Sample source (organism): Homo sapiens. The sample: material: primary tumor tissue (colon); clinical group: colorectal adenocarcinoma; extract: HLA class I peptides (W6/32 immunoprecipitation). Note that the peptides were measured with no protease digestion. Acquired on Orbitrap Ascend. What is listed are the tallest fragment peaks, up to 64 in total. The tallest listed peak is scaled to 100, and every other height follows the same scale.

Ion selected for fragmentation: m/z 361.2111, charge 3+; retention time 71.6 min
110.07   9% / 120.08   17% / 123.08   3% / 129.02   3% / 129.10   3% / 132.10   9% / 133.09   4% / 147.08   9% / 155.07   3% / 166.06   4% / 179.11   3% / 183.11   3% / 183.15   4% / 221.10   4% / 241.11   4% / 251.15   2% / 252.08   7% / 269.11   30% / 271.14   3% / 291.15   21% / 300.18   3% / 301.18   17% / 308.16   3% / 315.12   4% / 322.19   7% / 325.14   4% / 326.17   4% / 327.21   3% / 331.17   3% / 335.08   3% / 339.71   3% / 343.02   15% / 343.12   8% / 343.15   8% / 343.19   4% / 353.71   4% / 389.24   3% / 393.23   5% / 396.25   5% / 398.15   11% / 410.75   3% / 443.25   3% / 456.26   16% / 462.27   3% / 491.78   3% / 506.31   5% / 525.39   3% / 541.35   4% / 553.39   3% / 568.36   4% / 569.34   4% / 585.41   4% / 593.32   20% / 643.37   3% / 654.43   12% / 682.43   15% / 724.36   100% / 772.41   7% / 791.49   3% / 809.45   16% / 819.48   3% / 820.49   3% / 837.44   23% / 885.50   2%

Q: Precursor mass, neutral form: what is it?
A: The calculation (m/z − 1.00728) × 3 returns 1080.611 Da.

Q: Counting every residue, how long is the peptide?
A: Peptide length = 9 residues.

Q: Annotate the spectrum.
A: 132.10 = y1; 585.41 = y5; 269.11 = b2; 398.15 = b3; 724.36 = b6; 837.44 = b7; 241.11 = a2; 809.45 = a7; 327.21 = VAR internal; 456.26 = EVAR internal; 110.07 = H immonium

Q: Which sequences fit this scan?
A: MHEVARILL, high
Likely also present: TPLEHIFRA, 3+, precursor 361.87. Ions: 393.23 = y3; 506.31 = y4; 643.37 = y5; 772.41 = y6; 885.50 = y7